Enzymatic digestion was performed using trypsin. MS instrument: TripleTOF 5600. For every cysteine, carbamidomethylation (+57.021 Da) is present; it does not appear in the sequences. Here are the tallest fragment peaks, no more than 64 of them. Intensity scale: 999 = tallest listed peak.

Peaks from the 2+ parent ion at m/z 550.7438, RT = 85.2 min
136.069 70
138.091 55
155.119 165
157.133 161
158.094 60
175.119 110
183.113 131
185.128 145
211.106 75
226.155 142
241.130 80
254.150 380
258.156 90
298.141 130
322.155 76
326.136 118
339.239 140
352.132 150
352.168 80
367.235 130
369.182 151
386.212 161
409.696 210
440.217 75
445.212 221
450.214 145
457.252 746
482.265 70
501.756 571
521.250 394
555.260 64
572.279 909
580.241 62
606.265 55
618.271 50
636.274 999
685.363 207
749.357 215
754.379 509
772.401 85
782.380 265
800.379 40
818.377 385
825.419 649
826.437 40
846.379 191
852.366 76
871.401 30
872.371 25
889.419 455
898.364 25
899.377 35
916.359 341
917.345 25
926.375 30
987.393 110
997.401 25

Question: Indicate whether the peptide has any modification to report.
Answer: Yes, this peptide has phosphorylation on S3 and oxidation on M8.

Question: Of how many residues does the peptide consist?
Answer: 9 amino acid residues.

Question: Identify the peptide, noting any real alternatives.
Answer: IAS(ph)IDAQM(ox)R [confident]

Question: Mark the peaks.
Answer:
- y(5), 636.27
- y(5)-CH4SO, 572.28
- y(4)-CH4SO, 457.25
- precursor-H3PO4++, 501.76
- y(8)-H3PO4, 889.42
- y(4), 521.25
- y(7)-H3PO4, 818.38
- b(3)-H3PO4, 254.15
- y(7), 916.36
- y(8)-H3PO4++, 445.21
- y(6), 749.36
- y(7)-H3PO4++, 409.70
- y(6)-CH4SO, 685.36
- y(3)-CH4SO, 386.21
- a(2), 157.13
- b(3), 352.13
- y(3), 450.21
- b(2), 185.13
- b(4)-H3PO4, 367.24
- y(8), 987.39
- y(1), 175.12
- y(2)-CH4SO, 258.16
- y(2), 322.16
- y(7)-CH4SO, 852.37
- b(5)-H3PO4, 482.27
- b(5), 580.24
- y(1)-NH3, 158.09
- y(5)-H2O, 618.27
- b(8), 926.38
- y(7)-H2O, 898.36

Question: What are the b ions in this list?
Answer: b2, b3, b5 and b8.

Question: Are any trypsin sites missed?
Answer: Missed sites: 0.